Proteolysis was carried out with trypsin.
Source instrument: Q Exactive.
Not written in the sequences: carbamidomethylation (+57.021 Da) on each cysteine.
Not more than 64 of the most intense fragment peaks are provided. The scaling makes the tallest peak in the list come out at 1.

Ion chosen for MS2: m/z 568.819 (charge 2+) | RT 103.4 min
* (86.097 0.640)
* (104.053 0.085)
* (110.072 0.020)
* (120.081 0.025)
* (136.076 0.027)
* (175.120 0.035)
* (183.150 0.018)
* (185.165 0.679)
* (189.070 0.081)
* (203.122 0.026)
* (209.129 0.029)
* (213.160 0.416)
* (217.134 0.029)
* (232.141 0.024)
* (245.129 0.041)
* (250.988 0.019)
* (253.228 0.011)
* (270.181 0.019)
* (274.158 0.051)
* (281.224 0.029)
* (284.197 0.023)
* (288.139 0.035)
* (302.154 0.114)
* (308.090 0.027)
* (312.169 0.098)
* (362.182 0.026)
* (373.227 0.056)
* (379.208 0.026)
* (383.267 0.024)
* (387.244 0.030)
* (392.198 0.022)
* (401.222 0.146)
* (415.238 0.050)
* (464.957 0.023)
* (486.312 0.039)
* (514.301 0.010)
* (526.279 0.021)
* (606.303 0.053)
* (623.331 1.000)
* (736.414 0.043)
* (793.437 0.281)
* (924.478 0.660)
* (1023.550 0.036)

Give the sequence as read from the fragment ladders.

The precursor is at m/z 568.819, its charge is 2+, and its neutral mass is 1135.623 Da.

Beginning at water plus a proton (19.018), read the y ions from the C-terminus:
y1 175.120: +156.102 = R
y2 232.141: +57.021 = G
y3 379.208: +147.067 = F
y4 526.279: +147.071 = F
y5 623.331: +97.052 = P
y6 736.414: +113.083 = L/I
y7 793.437: +57.023 = G
y8 924.478: +131.041 = M
y9 1023.550: +99.072 = V
From the final y ion to the whole peptide (MH+): 113.08 = L/I

b series | from N-terminus | start H+ (1.007):
b2 213.160: +212.153 = a gap that could be L/I + V
b4 401.222: +188.062 = a gap that could be G + M, or S + T
b5 514.301: +113.079 = L/I

The peptide in the match is LVMGIPFFGR, at 1135.621 Da by calculation. Note that the steps do not separate L from I.

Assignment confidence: 0.99
Ions assigned:
- 86.097: L/I immonium
- 104.053: M immonium
- 120.081: F immonium
- 175.120: y1
- 185.165: a2
- 189.070: int(MG)
- 213.160: b2
- 217.134: int(PF-CO)
- 232.141: y2
- 245.129: int(PF)
- 288.139: int(VMG)
- 302.154: int(MGI)
- 312.169: y5++
- 362.182: y3-NH3
- 373.227: a4
- 379.208: y3
- 392.198: int(PFF)
- 401.222: b4
- 415.238: int(GIPF)
- 486.312: a5
- 514.301: b5
- 526.279: y4
- 606.303: y5-NH3
- 623.331: y5
- 736.414: y6
- 793.437: y7
- 924.478: y8
- 1023.550: y9